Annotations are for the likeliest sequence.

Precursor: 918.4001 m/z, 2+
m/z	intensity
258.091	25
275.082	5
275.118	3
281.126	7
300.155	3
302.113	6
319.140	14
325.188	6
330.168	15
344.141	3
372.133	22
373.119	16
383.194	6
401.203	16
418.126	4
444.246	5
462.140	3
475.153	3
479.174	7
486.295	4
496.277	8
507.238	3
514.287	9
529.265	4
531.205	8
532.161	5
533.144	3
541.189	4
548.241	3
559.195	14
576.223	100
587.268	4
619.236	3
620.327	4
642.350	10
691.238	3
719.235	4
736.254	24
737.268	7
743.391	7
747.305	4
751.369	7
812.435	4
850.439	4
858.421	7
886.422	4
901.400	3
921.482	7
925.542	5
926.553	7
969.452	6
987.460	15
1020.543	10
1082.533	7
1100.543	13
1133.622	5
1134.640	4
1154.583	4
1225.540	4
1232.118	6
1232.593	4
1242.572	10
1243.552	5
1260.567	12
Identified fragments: 319.140 is y2, 479.174 is y3, 576.223 is y4, 736.254 is y5, 330.168 is b3, 401.203 is b4, 514.287 is b5, 642.350 is b6, 743.391 is b7, 858.421 is b8, 987.460 is b9, 1100.543 is b10, 1260.567 is b11, 302.113 is y2-NH3, 462.140 is y3-NH3, 559.195 is y4-NH3, 719.235 is y5-NH3, 383.194 is b4-H2O, 496.277 is b5-H2O, 969.452 is b9-H2O, 1082.533 is b10-H2O, 1242.572 is b11-H2O, 1243.552 is b11-NH3, 486.295 is a5, 258.091 is internal C(cam)P, 275.082 is internal C(cam)N, 300.155 is internal LDA, 372.133 is internal PC(cam)N, 531.205 is internal LC(cam)PC(cam), 532.161 is internal C(cam)PC(cam)N
Likeliest peptide: TLDALQTDELC(cam)PC(cam)NW, very high, 99%
Modified residues: carbamidomethylation on C11 and carbamidomethylation on C13 | Chemical formula: C77H118N20O28S2 | Precursor error: -0.5 ppm | Matched intensity: 70% | Backbone bonds with an ion: 11 of 14 | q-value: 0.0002 | Source protein: Alkyl hydroperoxide reductase C (ahpC, Q1DC07) | Residues: 155-169 | Measured neutral mass: 1834.786 Da | Peptide ends: one end was not made by the enzyme | Stretches of unproven order: T1-D3, N14-W15

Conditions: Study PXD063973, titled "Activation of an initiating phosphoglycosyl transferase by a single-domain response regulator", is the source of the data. The sample analysed here came from Myxococcus xanthus DK 1622. The sample: strain: DK1622 background; material: cells. Cleaved with trypsin. For these measurements the instrument was Orbitrap Exploris 480 and fragmentation was done by HCD.